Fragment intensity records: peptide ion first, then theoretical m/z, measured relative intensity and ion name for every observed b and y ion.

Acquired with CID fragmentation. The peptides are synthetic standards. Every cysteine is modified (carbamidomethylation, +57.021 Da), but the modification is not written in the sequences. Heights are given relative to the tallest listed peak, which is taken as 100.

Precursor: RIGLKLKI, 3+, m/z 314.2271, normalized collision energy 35
132.102	8	y1
251.192	4	y4^2+
260.197	4	y2
270.192	12	b2
327.214	12	b3
341.242	4	b6^2+
373.281	17	y3
405.290	100	b7^2+
440.298	21	b4
501.376	6	y4
568.393	6	b5

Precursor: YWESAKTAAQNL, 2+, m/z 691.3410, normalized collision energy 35
246.145	10	y2
350.150	26	b2
373.214	4	y7^2+
374.203	9	y3
383.182	3	b6^2+
433.706	3	b7^2+
445.241	16	y4
452.248	3	y9^2+
469.224	15	b8^2+
479.193	12	b3
504.743	12	b9^2+
516.278	4	y5
566.225	25	b4
568.772	18	b10^2+
609.809	29	y11^2+
617.325	56	y6
625.794	100	b11^2+
637.262	37	b5
745.420	34	y7
765.357	15	b6
816.457	18	y8
866.404	18	b7
903.489	37	y9
937.441	29	b8
1008.479	29	b9
1032.532	37	y10
1136.537	31	b10

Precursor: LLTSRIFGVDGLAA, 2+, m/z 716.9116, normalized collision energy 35
331.198	2	y4
446.225	19	y5
494.303	2	b9^2+
545.293	5	y6
551.816	3	b10^2+
553.304	3	y11^2+
571.356	13	b5
580.327	34	b11^2+
602.314	19	y7
603.828	8	y12^2+
636.869	63	b12^2+
660.370	7	y13^2+
672.388	100	b13^2+
684.440	21	b6
749.383	12	y8
831.509	38	b7
862.467	6	y9
888.530	8	b8
987.599	87	b9
1018.568	2	y10
1102.625	10	b10
1105.600	2	y11
1159.647	10	b11
1206.648	3	y12
1272.731	10	b12

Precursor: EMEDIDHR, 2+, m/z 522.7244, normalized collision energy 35
175.119	10	y1
312.178	100	y2
328.162	20	y5^2+
392.683	30	y6^2+
427.205	60	y3
458.203	40	y7^2+
505.160	80	b4
540.289	50	y4
655.316	50	y5
733.271	10	b6
784.358	70	y6

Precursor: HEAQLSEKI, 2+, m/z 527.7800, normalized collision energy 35
233.606	7	b4^2+
238.639	9	y4^2+
260.197	21	y2
267.109	40	b2
333.664	6	b6^2+
338.146	5	b3
389.239	14	y3
398.185	3	b7^2+
459.251	2	y8^2+
462.233	31	b8^2+
466.204	15	b4
476.271	22	y4
579.289	38	b5
589.356	8	y5
666.321	27	b6
717.414	8	y6
788.451	73	y7
795.363	100	b7
917.494	31	y8
923.458	19	b8

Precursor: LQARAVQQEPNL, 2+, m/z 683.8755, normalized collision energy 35
242.150	1	b2
246.145	5	y2
343.198	48	y3
469.288	3	b4
472.240	10	y4
512.780	5	b9^2+
540.325	2	b5
561.307	8	b10^2+
563.304	1	y10^2+
600.299	9	y5
618.328	37	b11^2+
627.333	6	y11^2+
639.394	26	b6
728.357	12	y6
767.452	20	b7
827.426	2	y7
895.511	28	b8
898.463	3	y8
1024.553	100	b9
1054.564	1	y9
1125.601	4	y10

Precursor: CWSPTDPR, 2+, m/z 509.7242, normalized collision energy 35
175.119	6	y1
272.172	100	y2
347.117	17	b2
387.199	1	y3
434.149	16	b3
488.246	7	y4
585.299	14	y5
672.331	24	y6
747.277	81	b6
844.329	1	b7

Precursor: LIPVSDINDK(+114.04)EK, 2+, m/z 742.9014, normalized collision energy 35
629.817	100	y10^2+
860.447	1	y6
1062.506	3	y8
1258.627	4	y10

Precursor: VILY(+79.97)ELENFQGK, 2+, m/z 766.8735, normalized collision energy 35
326.244	5	b3
332.193	8	y3
479.261	26	y4
569.273	14	b4
593.304	52	y5
604.255	2	y9^2+
660.797	100	y10^2+
698.316	22	b5
717.339	8	y11^2+
722.347	48	y6
811.400	28	b6
835.431	22	y7
940.443	40	b7
964.473	24	y8
1054.486	22	b8
1201.554	21	b9
1207.503	29	y9
1320.587	30	y10
1329.613	42	b10
1386.634	6	b11

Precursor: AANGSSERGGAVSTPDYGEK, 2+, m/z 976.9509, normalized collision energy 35
333.177	9	y3
496.240	100	y4
533.756	3	y10^2+
562.267	12	y11^2+
611.267	3	y5
617.253	2	b7
668.828	1	y13^2+
708.320	87	y6
773.354	11	b8
776.866	8	y15^2+
809.368	20	y7
810.866	10	b17^2+
820.382	3	y16^2+
830.375	4	b9
848.892	14	y17^2+
887.397	6	b10
896.400	36	y8
905.914	5	y18^2+
941.432	13	y19^2+
958.434	30	b11
995.468	7	y9
1057.502	49	b12
1066.505	4	y10
1123.527	3	y11
1144.534	23	b13
1180.548	10	y12
1245.582	84	b14
1336.649	8	y13
1342.635	2	b15
1457.661	93	b16
1465.692	1	y14
1552.724	2	y15
1620.725	17	b17
1677.746	7	b18
1806.789	7	b19

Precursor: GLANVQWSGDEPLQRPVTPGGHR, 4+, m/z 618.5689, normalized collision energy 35
242.150	3	b3
262.140	25	y5^2+
274.152	2	y8^3+
312.664	4	y6^2+
326.186	1	y9^3+
356.193	6	b4
362.198	1	y7^2+
369.199	3	y3
406.567	2	y11^3+
410.725	3	y8^2+
426.221	8	y4
438.918	100	y12^3+
455.261	20	b5
481.932	8	y13^3+
488.775	8	y9^2+
520.274	5	y14^3+
523.274	25	y5
539.281	14	y15^3+
552.805	16	y10^2+
568.292	27	y16^3+
583.320	23	b6
609.347	21	y11^2+
624.321	9	y6
630.319	37	y17^3+
657.873	62	y12^2+
673.005	67	y18^3+
706.028	22	y19^3+
722.394	9	y13^2+
723.390	13	y7
744.042	20	y20^3+
766.386	2	b22^3+
767.721	30	y21^3+
769.399	14	b7
779.908	8	y14^2+
805.416	3	y22^3+
808.419	35	y15^2+
820.442	5	y8
826.413	7	b15^2+
851.935	23	y16^2+
856.431	5	b8
913.453	2	b9
924.474	7	b17^2+
944.974	11	y17^2+
974.997	23	b18^2+
976.544	13	y9
1028.480	6	b10
1157.522	12	b11